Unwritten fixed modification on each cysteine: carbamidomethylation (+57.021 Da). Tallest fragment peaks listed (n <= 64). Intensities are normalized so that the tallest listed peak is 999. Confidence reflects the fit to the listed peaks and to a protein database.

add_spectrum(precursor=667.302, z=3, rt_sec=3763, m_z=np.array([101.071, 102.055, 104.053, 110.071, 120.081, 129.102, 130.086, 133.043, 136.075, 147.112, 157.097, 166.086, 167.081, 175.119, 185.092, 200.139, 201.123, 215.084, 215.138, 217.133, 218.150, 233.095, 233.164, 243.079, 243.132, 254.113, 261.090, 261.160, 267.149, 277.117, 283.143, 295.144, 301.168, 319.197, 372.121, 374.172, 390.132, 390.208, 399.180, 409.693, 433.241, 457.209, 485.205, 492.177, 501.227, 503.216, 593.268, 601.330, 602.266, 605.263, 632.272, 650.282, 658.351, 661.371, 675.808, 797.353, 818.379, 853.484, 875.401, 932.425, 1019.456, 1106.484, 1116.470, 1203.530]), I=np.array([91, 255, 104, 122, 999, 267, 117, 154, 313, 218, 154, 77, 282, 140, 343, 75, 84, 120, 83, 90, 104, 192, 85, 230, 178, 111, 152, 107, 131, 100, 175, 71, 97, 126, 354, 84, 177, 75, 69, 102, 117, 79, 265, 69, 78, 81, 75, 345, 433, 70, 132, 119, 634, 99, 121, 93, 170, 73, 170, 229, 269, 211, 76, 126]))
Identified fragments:
mz,ion
102.055,a1
104.053,immonium M
120.081,immonium F
129.102,y1-18
130.086,y1-17
133.043,immonium C(cam)
147.112,y1
157.097,int. PS-28
167.081,int. PS-18
185.092,int. PS
200.139,y2-18
201.123,y2-17
215.138,int. EL-28
218.150,y2
233.095,a2
233.164,int. LF-28
243.079,b2-18
243.132,int. EL
261.090,b2
261.160,int. LF
267.149,int. FF-28
295.144,int. FF
301.168,y6(2+)
319.197,y3
372.121,b3-18
374.172,int. MEL
390.132,b3
409.693,y8(2+)
433.241,y4
485.205,b4-18
501.227,y11-18(2+)
503.216,b4
593.268,y13-18(2+)
601.330,y6
632.272,b5-18
650.282,b5
658.351,y7
675.808,y14(2+)
797.353,b6
818.379,y8
875.401,y9
932.425,y10
1019.456,y11
1106.484,y12
1203.530,y13
Possible identities:
- EMELFFPSSGGCGPANTAK (0.99)
PTMs: only the fixed ones
Molecular formula: C86H130N22O29S2
Calculated mass: 1998.8815 Da
Share of listed intensity explained: 78%
Backbone bonds with an ion: 16 of 18
Protein match: Nucleoside diphosphate kinase homolog 7 (NME7, Q9Y5B8)
Position in protein: 217-235
Taxon: Homo sapiens
Neutral mass: 1998.884 Da

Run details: The sample was sourced from Homo sapiens. The sample: material: ejaculated spermatozoa. The peptides come from proteins digested with trypsin. Fragmentation used: HCD.